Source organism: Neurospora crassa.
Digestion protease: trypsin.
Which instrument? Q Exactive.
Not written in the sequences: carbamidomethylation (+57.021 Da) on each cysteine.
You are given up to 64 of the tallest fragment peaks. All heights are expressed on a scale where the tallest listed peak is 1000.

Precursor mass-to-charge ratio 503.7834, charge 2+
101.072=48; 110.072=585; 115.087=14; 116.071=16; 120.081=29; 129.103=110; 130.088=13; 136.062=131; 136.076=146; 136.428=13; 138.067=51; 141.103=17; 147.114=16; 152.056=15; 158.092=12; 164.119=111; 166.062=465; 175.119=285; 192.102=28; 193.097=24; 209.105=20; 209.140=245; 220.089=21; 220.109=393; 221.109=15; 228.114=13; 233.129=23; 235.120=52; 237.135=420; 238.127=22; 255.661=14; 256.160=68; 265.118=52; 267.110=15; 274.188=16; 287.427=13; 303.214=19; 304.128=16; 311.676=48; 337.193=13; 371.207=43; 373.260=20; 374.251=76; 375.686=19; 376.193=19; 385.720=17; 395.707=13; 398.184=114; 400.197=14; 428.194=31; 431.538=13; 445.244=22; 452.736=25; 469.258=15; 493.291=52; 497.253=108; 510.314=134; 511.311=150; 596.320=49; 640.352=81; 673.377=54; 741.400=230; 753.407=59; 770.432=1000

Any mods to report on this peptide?
No, none to report.

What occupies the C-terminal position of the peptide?
Arginine, written R.

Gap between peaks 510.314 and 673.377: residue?
The separation is 163.063, consistent with tyrosine (Y) at residue mass 163.063.

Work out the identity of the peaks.
* 175.119 = y1
* 274.188 = y2
* 373.260 = y3
* 510.314 = y4
* 255.661 = y4^2+
* 673.377 = y5
* 337.193 = y5^2+
* 770.432 = y6
* 385.720 = y6^2+
* 237.135 = b2
* 497.253 = b4
* 158.092 = y1-17
* 493.291 = y4-17
* 753.407 = y6-17
* 209.140 = a2
* 469.258 = a4
* 235.120 = HP internal
* 398.184 = HPY internal
* 400.197 = YHV internal
* 596.320 = PYHVV internal
* 110.072 = H immonium
* 136.076 = Y immonium

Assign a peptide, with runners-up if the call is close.
1) VHPYHVVR (99%)

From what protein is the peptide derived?
60S ribosomal protein L10 (NCU08964, Q7S7F0), residues 91 to 98.

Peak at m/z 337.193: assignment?
The peak at m/z 337.193 is y5^2+: the last 5 residues (YHVVR), charge 2+.